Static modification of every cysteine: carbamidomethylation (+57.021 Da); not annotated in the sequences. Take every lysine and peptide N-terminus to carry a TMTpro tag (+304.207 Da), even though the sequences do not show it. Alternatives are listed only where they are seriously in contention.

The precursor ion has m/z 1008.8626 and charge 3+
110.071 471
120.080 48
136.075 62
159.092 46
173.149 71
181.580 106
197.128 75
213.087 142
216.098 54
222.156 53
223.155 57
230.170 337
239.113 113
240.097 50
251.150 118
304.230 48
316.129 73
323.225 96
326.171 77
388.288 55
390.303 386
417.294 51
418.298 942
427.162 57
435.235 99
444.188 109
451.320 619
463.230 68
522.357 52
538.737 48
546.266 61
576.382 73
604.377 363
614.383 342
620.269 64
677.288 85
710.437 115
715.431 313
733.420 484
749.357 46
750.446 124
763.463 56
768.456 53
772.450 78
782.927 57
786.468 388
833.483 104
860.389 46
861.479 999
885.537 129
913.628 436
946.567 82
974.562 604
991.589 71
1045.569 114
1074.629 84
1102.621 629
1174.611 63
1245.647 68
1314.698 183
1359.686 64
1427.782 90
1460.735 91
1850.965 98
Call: IWEQIQPDLHTNAECVATYK
Confidence in the match: confident
PTMs: only the fixed ones; Monoisotopic mass: 3023.5672 Da; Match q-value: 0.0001; Protein: Aminoacyl tRNA synthase complex-interacting multifunctional protein 1 (Aimp1, P31230); Position in protein: 268-287; Observed mass: 3023.566 Da; Residues the ladder does not order: P7-D8
Matched peaks: 110.071: H immonium; 136.075: Y immonium; 159.092: W immonium; 213.087: internal PD; 216.098: internal TN; 223.155: internal LH-CO; 239.113: internal HT; 251.150: internal LH; 316.129: internal WE; 326.171: internal PDL; 390.303: a1; 418.298: b1; 444.188: internal WEQ; 451.320: y1; 463.230: internal PDLH; 576.382: a2; 604.377: b2; 614.383: y2; 715.431: y3; 733.420: b3; 768.456: y4-H2O; 782.927: b10²⁺; 786.468: y4; 833.483: a4; 861.479: b4; 885.537: y5; 946.567: a5; 974.562: b5; 1045.569: y6; 1074.629: a6; 1102.621: b6; 1174.611: y7; 1245.647: y8; 1314.698: b8; 1359.686: y9; 1427.782: b9; 1460.735: y10; 1850.965: b13

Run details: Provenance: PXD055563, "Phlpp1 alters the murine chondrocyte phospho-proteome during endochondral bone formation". Sample origin: Mus musculus. Conditions of this sample: material: chondrocytes; extract: total protein (unenriched); fraction: 07. Cleavage enzyme: trypsin. Acquired on Orbitrap Fusion Lumos.